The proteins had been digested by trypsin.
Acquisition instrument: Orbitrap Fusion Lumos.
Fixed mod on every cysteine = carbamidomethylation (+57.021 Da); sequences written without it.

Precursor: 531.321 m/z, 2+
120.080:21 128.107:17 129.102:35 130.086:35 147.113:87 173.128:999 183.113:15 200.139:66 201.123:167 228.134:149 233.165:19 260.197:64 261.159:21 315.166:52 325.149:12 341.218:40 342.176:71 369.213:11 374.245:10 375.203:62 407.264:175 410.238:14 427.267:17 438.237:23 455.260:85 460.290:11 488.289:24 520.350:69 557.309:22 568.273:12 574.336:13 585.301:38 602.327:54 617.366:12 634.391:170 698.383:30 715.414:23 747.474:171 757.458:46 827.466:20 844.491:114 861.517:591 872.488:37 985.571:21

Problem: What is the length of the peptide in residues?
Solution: Length: 9 residues.

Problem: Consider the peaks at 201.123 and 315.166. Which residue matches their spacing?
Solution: The peaks are 114.043 apart, matching asparagine (N) with residue mass 114.043.

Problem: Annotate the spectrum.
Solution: 147.113 -> y1 +K; 260.197 -> y2 +L; 407.264 -> y3 +F; 520.350 -> y4 +I; 634.391 -> y5 +N; 747.474 -> y6 +L; 374.245 -> y6^2; 861.517 -> y7 +N; 201.123 -> b2 +SL; 315.166 -> b3 +N; 129.102 -> y1-H2O; 130.086 -> y1-NH3; 617.366 -> y5-NH3; 844.491 -> y7-NH3; 183.113 -> b2-H2O; 410.238 -> b4-H2O; 173.128 -> a2; 200.139 -> int(LN-CO); 228.134 -> int(LN); 233.165 -> int(IF-CO); 261.159 -> int(IF); 341.218 -> int(LNL); 342.176 -> int(NLN); 375.203 -> int(NIF); 455.260 -> int(LNLN); 488.289 -> int(LNIF); 120.080 -> imm. F

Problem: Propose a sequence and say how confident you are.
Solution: SLNLNIFLK [confident]

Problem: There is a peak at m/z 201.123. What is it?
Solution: m/z 201.123 represents b2, namely the first 2 residues (SL), charge 1+.